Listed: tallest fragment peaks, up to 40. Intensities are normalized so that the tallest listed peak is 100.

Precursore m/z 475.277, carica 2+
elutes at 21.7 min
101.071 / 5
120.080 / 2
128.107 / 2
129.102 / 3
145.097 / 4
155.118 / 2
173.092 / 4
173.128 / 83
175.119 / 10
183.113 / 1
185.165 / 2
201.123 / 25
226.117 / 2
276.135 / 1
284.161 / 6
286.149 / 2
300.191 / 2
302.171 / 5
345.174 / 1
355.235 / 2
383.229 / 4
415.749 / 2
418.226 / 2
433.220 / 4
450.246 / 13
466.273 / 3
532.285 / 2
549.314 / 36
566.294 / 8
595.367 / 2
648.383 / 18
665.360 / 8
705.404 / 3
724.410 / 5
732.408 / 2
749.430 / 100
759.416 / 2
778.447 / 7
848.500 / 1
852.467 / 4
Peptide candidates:
1. TVTVVFQR [very strong]
Molecular formula: C43H72N12O12; Share of listed intensity explained: 84%; Bond coverage: 6 of 7; Protein match: exo-alpha-sialidase (Amuc_0625, B2UPI5); Protein positions: 135-142; Species: Akkermansia muciniphila; Neutral mass: 948.539 Da; Order not fixed by the main ion series: F6-Q7
Matched peaks:
101.071 / 5 = Imm-Q
120.080 / 2 = Imm-F
128.107 / 2 = unknown
129.102 / 3 = unknown
145.097 / 4 = unknown
155.118 / 2 = unknown
173.092 / 4 = unknown
173.128 / 83 = a_2
175.119 / 10 = y_1
183.113 / 1 = b_2-H2O
185.165 / 2 = unknown
201.123 / 25 = b_2
226.117 / 2 = unknown
276.135 / 1 = int. FQ
284.161 / 6 = b_3-H2O
286.149 / 2 = y_2-NH3
300.191 / 2 = int. VTV
302.171 / 5 = b_3
345.174 / 1 = unknown
355.235 / 2 = unknown
383.229 / 4 = b_4-H2O
415.749 / 2 = y_7-H2O^2+
418.226 / 2 = unknown
433.220 / 4 = y_3-NH3
450.246 / 13 = y_3
466.273 / 3 = precursor-H2O^2+
532.285 / 2 = y_4-NH3
549.314 / 36 = y_4
566.294 / 8 = unknown
595.367 / 2 = unknown
648.383 / 18 = y_5
665.360 / 8 = unknown
705.404 / 3 = unknown
724.410 / 5 = unknown
732.408 / 2 = y_6-NH3
749.430 / 100 = y_6
759.416 / 2 = unknown
778.447 / 7 = unknown
848.500 / 1 = y_7
852.467 / 4 = unknown

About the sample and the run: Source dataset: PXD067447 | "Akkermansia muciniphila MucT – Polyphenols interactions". The sample was obtained from Akkermansia muciniphila ATCC BAA-835. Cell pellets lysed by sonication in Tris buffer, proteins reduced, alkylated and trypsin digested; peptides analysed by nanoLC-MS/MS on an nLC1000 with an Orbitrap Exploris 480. Sample details: strain: MucT (ATCC BAA-835); material: cells; medium: basal medium; treatment: vehicle control; time: 21 h. Digestion enzyme: trypsin. Instrument: Orbitrap Exploris 480, HCD.